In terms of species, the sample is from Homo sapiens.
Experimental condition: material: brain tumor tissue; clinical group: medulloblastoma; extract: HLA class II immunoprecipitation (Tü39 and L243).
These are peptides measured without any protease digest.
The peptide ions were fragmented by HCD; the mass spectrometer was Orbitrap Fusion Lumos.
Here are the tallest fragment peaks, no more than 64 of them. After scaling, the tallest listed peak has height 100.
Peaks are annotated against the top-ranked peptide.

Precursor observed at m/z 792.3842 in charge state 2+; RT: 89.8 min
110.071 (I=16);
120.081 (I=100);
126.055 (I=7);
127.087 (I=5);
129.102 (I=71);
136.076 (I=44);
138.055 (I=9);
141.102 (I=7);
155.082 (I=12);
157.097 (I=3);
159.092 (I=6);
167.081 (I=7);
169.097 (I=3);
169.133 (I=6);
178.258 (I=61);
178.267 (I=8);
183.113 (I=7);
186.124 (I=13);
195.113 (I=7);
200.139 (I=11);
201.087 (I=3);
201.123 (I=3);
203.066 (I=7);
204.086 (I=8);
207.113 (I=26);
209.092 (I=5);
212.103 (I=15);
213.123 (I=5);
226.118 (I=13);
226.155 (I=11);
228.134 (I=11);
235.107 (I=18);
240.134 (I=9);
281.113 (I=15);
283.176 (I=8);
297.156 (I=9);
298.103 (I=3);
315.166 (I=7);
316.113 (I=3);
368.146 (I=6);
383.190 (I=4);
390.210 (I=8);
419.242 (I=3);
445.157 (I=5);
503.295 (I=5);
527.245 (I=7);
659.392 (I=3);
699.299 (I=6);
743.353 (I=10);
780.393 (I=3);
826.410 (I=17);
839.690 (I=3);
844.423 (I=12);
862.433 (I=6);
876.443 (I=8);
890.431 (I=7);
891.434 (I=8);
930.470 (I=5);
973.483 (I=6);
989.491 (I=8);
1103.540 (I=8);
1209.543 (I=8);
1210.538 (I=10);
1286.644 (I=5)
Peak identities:
120.08 Imm-F
201.09 b2
228.13 internal GGL
281.11 y2
297.16 internal EGK-H2O
298.10 b3-H2O
315.17 internal EGK
316.11 b3
368.15 y3
445.16 b4
743.35 b7
862.43 a8
890.43 b8
891.43 b8 iso1
989.49 b9
1103.54 b11
1286.64 b13-NH3
Candidate peptides: {"(ac)-ASDEGKLFVGGLSFD": "confident"}
Molecular formula: C71H106N16O25
Mass error: +1.5 ppm
Share of listed intensity explained: 28%
Cleavages seen: 9 of 14
Taxon: Homo sapiens
Precursor neutral mass: 1582.754 Da